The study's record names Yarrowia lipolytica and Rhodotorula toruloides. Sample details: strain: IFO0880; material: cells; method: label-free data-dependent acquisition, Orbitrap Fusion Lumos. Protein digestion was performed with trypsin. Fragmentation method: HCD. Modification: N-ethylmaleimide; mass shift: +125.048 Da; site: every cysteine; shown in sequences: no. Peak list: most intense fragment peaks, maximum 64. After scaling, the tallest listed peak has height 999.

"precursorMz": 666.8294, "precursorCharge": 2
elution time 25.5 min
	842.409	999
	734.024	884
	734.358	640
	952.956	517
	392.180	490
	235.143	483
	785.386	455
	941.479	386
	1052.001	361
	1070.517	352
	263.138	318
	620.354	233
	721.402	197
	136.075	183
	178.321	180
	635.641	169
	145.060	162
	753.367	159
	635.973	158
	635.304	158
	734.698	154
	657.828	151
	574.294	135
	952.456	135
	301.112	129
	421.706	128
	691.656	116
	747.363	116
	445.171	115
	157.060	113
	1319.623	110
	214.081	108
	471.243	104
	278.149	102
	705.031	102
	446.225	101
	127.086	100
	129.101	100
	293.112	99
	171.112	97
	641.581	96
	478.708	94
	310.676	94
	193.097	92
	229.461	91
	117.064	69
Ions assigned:
129.101: y1-H2O
136.075: Y immonium
235.143: a2
263.138: b2
293.112: internal YE
392.180: b3
421.706: y9++
471.243: y10++
574.294: y6
657.828: prec-H2O++
785.386: y8
842.409: y9
941.479: y10
1070.517: y11
Sequences that fit:
1. VYEVGPNGANQGK - 90%
Theoretical neutral mass: 1331.6470 Da; Error: -2.0 ppm; Bond coverage: 5 of 12; Protein match: BY PROTMAP: gi|472586977|gb|EMS24476.1| mRNA export factor [Rhodosporidium toruloides NP11] gi|647394839|emb|CDR36073.1| RHTO0S01e13652g1_1 [Rhodosporidium toruloides] (FGENESH: predicted gene_2.307, A0A0K3C9H8)